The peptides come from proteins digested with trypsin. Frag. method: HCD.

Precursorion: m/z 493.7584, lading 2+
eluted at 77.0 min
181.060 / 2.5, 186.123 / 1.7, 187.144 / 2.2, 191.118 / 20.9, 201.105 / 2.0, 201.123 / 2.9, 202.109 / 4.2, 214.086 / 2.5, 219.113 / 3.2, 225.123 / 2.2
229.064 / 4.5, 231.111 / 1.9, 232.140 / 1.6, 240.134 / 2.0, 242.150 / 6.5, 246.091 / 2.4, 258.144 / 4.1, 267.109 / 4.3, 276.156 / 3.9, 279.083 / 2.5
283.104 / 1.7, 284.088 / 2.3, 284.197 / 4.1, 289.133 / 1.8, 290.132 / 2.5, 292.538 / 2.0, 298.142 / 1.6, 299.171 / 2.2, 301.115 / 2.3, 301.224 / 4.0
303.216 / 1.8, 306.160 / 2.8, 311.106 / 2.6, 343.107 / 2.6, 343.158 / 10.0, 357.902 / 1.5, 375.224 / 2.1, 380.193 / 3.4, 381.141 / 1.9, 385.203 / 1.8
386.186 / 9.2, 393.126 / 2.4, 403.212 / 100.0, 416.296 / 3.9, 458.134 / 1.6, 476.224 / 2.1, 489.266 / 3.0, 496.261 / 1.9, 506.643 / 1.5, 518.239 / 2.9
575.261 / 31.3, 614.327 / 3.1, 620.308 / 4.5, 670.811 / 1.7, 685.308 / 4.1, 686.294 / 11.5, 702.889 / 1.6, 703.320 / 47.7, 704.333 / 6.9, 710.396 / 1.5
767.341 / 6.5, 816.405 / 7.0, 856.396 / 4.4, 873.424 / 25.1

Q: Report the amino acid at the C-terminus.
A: Arginine (R).

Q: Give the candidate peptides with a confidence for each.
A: LGIQGDPMR (prob. 99%)

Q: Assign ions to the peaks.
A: 242.150 -> internal IQ, 284.197 -> b3, 289.133 -> y2-NH3, 299.171 -> internal GIQ, 301.115 -> internal QGD, 306.160 -> y2, 343.158 -> y6-H2O^2, 385.203 -> y3-H2O, 386.186 -> y3-NH3, 403.212 -> y3, 518.239 -> y4, 575.261 -> y5, 685.308 -> y6-H2O, 686.294 -> y6-NH3, 703.320 -> y6, 816.405 -> y7, 856.396 -> y8-NH3, 873.424 -> y8
Apparently also in the isolation window: AFM(ox)MNVEK, charge 2, m/z 493.23; its peaks: 219.113 -> b2, 276.156 -> y2, 375.224 -> y3, 489.266 -> y4, 620.308 -> y5, 767.341 -> y6